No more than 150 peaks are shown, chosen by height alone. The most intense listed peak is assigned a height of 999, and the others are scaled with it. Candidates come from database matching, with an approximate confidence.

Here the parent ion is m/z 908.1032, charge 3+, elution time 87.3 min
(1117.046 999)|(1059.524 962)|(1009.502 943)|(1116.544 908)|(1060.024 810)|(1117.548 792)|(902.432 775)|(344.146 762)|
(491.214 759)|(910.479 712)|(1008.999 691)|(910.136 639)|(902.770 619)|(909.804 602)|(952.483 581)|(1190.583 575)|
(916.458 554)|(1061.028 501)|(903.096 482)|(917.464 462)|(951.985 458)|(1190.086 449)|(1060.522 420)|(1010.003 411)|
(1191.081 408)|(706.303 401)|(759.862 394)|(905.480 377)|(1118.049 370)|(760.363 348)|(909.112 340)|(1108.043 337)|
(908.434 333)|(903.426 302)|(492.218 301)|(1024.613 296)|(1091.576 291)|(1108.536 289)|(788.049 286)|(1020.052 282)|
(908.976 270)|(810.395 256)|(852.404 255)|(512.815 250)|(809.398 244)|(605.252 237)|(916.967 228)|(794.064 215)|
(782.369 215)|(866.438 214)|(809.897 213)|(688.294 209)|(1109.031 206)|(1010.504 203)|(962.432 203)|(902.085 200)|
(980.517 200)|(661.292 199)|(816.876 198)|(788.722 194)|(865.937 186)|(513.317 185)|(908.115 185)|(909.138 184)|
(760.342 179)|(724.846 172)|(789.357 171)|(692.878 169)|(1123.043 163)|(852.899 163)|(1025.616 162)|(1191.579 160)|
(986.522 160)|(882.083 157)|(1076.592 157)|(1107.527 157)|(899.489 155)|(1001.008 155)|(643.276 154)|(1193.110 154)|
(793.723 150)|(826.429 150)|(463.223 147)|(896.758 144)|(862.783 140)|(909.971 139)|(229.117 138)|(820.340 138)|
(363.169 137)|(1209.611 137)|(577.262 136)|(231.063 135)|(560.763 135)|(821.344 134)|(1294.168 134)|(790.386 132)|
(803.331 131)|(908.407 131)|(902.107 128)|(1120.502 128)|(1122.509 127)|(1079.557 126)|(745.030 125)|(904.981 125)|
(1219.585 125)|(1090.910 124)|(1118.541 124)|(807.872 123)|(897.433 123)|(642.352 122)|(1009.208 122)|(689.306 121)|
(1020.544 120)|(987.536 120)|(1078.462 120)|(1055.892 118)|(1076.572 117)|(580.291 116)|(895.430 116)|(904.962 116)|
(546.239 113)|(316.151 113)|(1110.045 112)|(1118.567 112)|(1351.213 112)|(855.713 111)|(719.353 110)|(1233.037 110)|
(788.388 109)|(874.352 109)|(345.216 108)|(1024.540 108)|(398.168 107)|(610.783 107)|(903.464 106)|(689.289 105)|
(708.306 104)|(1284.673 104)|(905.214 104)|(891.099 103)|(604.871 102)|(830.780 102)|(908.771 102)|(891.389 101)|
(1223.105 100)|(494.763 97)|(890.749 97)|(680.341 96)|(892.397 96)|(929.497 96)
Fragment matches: 546.239 (y4) | 962.432 (y7 +C(cam)AK(cam)) | 1120.502 (y9 +SA) | 560.763 (y9++) | 1219.585 (y10 +V) | 759.862 (y13++ +ADL) | 809.398 (y14++ +V) | 865.937 (y15++ +I) | 916.458 (y16++ +T) | 951.985 (y17++ +A) | 1008.999 (y18++ +N) | 1059.524 (y19++ +T) | 1116.544 (y20++ +N) | 1190.086 (y21++ +F) | 793.723 (y21+++) | 231.063 (b2 +DD) | 344.146 (b3 +L) | 491.214 (b4 +F) | 605.252 (b5 +N) | 706.303 (b6 +T) | 820.340 (b7 +N) | 891.389 (b8 +A) | 1107.527 (y20-H2O++) | 1108.043 (y20-NH3++) | 688.294 (b6-H2O) | 803.331 (b7-NH3) | 874.352 (b8-NH3) | 316.151 (a3) | 463.223 (a4) | 577.262 (a5) | 902.107 (prec-H2O+++) | 902.432 (prec-NH3+++) | 229.117 (internal DL) | 363.169 (internal FNT) | 492.218 (b4 iso1) | 760.363 (y13++ iso1) | 794.064 (y21+++ iso1) | 809.897 (y14++ iso1) | 810.395 (y14++ iso2) | 821.344 (b7 iso1) | 866.438 (y15++ iso1) | 892.397 (b8 iso1) | 902.770 (prec-NH3+++ iso1) | 916.967 (y16++ iso1) | 917.464 (y16++ iso2) | 952.483 (y17++ iso1) | 1009.502 (y18++ iso1) | 1010.003 (y18++ iso2) | 1010.504 (y18++ iso3) | 1060.024 (y19++ iso1) | 1060.522 (y19++ iso2) | 1061.028 (y19++ iso3) | 1108.536 (y20-NH3++ iso1) | 1109.031 (y20-NH3++ iso2) | 1117.046 (y20++ iso1) | 1117.548 (y20++ iso2) | 1118.049 (y20++ iso3) | 1190.583 (y21++ iso1) | 1191.081 (y21++ iso2) | 1191.579 (y21++ iso3)
What it could be:
1. DDLFNTNATIVADLVSAC(cam)AK(cam)NC(cam)PR (prob. 0.70)

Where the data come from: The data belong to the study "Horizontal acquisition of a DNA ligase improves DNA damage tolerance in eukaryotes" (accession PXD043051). Derived from Adineta vaga. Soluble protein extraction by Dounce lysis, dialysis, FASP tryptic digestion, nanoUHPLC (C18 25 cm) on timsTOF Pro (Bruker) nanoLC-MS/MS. The proteins had been digested by trypsin. MS used: timsTOF Pro.